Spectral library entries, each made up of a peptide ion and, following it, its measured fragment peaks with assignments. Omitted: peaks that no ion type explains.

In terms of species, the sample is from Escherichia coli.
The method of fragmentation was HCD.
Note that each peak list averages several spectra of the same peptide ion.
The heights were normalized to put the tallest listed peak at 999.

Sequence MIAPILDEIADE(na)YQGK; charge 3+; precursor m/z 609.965
- m/z:101.071, intensity:45, id:immonium Q
- m/z:104.053, intensity:217, id:immonium M
- m/z:129.102, intensity:112, id:y1-H2O+
- m/z:130.087, intensity:67, id:y1-NH3+
- m/z:136.076, intensity:115, id:immonium Y
- m/z:141.102, intensity:112, id:int. AP-CO
- m/z:147.113, intensity:86, id:y1+
- m/z:157.134, intensity:62, id:int. IA-CO
- m/z:169.097, intensity:171, id:int. AP
- m/z:183.149, intensity:436, id:int. PI-CO
- m/z:185.129, intensity:39, id:int. IA
- m/z:204.135, intensity:149, id:y2+
- m/z:211.144, intensity:210, id:int. PI
- m/z:217.137, intensity:999, id:a2+
- m/z:245.132, intensity:227, id:b2+
- m/z:315.166, intensity:66, id:y3-NH3+
- m/z:332.193, intensity:40, id:y3+
- m/z:439.256, intensity:48, id:int. PILD
- m/z:495.258, intensity:39, id:y4+
- m/z:646.281, intensity:82, id:y5+
- m/z:651.794, intensity:60, id:y11++
- m/z:756.865, intensity:109, id:y13++
- m/z:761.306, intensity:44, id:y6+
- m/z:792.384, intensity:85, id:y14++
- m/z:832.344, intensity:110, id:y7+
- m/z:945.429, intensity:79, id:y8+
- m/z:946.417, intensity:41, id:y8+ M+1
- m/z:1074.472, intensity:102, id:y9+
- m/z:1189.498, intensity:188, id:y10+
- m/z:1302.584, intensity:244, id:y11+
- m/z:1415.666, intensity:76, id:y12+
Match probability: 99%

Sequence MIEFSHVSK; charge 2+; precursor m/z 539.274
- m/z:84.045, intensity:103, id:immonium E-H2O
- m/z:84.081, intensity:131, id:immonium K-NH3
- m/z:86.097, intensity:425, id:immonium L/I
- m/z:102.055, intensity:90, id:immonium E
- m/z:104.053, intensity:281, id:immonium M
- m/z:110.072, intensity:176, id:immonium H
- m/z:120.081, intensity:226, id:immonium F
- m/z:129.102, intensity:157, id:y1-H2O+
- m/z:130.087, intensity:63, id:y1-NH3+
- m/z:147.113, intensity:102, id:y1+
- m/z:169.097, intensity:68, id:int. VS-H2O
- m/z:187.108, intensity:45, id:int. VS
- m/z:217.137, intensity:999, id:a2+
- m/z:234.145, intensity:58, id:y2+
- m/z:245.132, intensity:133, id:b2+
- m/z:501.209, intensity:87, id:int. EFSH
- m/z:557.303, intensity:52, id:y5+
- m/z:704.372, intensity:101, id:y6+
- m/z:833.412, intensity:170, id:y7+
Match probability: 99%